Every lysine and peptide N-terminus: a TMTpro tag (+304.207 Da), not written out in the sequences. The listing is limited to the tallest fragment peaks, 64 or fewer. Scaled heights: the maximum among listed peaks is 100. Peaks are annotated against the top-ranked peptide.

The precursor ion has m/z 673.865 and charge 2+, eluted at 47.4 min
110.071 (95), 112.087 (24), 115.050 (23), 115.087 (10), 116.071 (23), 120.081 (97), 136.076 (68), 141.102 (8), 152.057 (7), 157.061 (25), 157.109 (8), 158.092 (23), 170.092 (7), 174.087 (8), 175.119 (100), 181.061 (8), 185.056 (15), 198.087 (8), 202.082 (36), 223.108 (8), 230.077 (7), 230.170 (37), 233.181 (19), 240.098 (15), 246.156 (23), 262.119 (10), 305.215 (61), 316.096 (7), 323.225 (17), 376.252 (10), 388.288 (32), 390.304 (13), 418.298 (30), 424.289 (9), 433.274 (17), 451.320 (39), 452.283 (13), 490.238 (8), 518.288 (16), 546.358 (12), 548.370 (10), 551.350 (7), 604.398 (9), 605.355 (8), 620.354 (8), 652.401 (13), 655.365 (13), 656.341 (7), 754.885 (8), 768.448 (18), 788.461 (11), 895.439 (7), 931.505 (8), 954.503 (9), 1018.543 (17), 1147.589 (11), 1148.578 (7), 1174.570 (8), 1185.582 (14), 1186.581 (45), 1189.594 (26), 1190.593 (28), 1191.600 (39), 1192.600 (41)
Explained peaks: y1 +R (175.119); y2 +A (246.156); y8 (895.439); b1 +F (452.283); b2 +V (551.350); b3 +T (652.401); b6 +MGN (954.503); y1-H2O (157.109); y1-NH3 (158.092); y4-NH3 (490.238); a1 (424.289); immonium R-NH3 (112.087); immonium F (120.081); cleaved tag (305.215)
First choice: FVTMGNFAR (0.99)
Mods: only the fixed ones
Molecular formula: C55[13C]7H96N14[15N]2O15S
Matched intensity: 29%
Backbone bonds with an ion: 6 of 8
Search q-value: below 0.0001

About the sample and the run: Derived from Homo sapiens. Conditions of this sample: strain: LNCaP; material: nuclear lysate. The proteins had been digested by trypsin. Note that the data were acquired on Orbitrap Exploris 480 with HCD fragmentation.